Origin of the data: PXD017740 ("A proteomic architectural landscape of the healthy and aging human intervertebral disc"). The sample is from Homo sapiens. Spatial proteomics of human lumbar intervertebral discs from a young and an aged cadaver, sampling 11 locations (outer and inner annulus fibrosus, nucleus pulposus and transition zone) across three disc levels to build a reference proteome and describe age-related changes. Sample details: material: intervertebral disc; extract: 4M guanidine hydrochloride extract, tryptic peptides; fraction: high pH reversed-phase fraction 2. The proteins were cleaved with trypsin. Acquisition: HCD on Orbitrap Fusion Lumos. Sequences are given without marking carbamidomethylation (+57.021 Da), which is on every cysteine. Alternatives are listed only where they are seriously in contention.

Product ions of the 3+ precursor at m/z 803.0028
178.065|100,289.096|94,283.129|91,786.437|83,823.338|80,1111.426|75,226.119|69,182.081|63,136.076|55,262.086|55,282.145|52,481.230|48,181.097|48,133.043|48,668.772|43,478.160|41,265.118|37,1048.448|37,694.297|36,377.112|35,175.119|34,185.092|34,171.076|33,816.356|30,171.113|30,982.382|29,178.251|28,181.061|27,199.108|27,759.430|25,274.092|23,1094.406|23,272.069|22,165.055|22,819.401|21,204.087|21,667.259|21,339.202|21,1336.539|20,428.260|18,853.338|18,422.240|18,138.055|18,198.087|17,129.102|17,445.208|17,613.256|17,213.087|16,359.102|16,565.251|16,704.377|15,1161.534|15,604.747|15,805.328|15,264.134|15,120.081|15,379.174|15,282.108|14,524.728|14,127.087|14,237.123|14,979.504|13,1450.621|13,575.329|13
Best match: CQPSGHWEEPQITCTDPTTY
Estimated confidence: almost certain
Calculated mass: 2405.9893 Da
Share of listed intensity explained: 43%
Protein: Aggrecan core protein (ACAN, P16112)
Protein positions: 2490-2509
Taxon: Homo sapiens
Fragment annotation: a1 (133.043) | immonium Y (136.076) | y1 (182.081) | y2-H2O (265.118) | b2-NH3 (272.069) | y2 (283.129) | b2 (289.096) | internal-PQI (339.202) | internal-CTD-H2O (359.102) | internal-CTD (377.112) | internal-PSGH (379.174) | internal-TCTD (478.160) | y4 (481.230) | internal-PSGHW (565.251) | b10^2 (604.747) | b6 (667.259) | b11^2 (668.772) | internal-PSGHWE (694.297) | b7 (853.338) | b8 (982.382) | b9-NH3 (1094.406) | b9 (1111.426) | b11 (1336.539)